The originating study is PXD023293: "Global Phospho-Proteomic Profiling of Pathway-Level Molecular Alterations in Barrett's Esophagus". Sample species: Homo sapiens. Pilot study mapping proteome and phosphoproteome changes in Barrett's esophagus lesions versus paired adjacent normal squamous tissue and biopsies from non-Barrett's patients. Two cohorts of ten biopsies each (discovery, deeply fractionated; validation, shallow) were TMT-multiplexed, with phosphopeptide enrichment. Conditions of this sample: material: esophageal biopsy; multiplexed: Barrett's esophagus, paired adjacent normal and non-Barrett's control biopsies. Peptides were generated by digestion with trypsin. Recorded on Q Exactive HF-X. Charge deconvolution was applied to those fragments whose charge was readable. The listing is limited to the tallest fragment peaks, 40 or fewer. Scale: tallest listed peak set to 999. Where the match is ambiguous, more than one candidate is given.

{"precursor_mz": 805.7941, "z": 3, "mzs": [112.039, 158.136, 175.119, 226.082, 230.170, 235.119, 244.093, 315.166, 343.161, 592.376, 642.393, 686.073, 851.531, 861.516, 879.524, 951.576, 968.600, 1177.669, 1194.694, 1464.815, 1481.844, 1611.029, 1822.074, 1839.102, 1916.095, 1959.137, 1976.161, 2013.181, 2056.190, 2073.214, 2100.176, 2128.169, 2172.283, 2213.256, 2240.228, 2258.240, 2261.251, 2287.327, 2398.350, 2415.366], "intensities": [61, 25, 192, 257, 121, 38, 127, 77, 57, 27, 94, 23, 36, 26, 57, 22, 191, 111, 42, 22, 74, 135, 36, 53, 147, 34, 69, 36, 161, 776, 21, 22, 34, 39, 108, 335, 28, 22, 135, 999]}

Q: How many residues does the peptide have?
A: 20 residues.

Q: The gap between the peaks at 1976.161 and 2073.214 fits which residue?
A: For a gap of 97.053, the match is proline (P), with residue mass 97.053.

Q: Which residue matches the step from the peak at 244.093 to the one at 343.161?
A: The separation is 99.068, consistent with valine (V) at residue mass 99.068.

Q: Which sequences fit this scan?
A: (+42.01)-SNVPHK(+229.16)SSLPEGIRPGTVLR 99%

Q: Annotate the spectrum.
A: 175.12 y1 | 642.39 y6 | 968.60 y9 | 1194.69 y11 | 1481.84 y14 | 1839.10 y15 | 1976.16 y16 | 2073.21 y17 | 2172.28 y18 | 244.09 b2 | 343.16 b3 | 2128.17 b18 | 951.58 y9-NH3 | 1177.67 y11-NH3 | 1464.82 y14-NH3 | 1822.07 y15-NH3 | 1959.14 y16-NH3 | 2056.19 y17-NH3 | 226.08 b2-H2O | 315.17 a3 | 2100.18 a18 | 2415.37 precursor | 235.12 internal PH | 592.38 internal PHK(+229.16) | 879.52 internal PHK(+229.16)SSL | 230.17 tag ion

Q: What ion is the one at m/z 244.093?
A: m/z 244.093, ion b2, the first 2 residues (SN), charge 1+.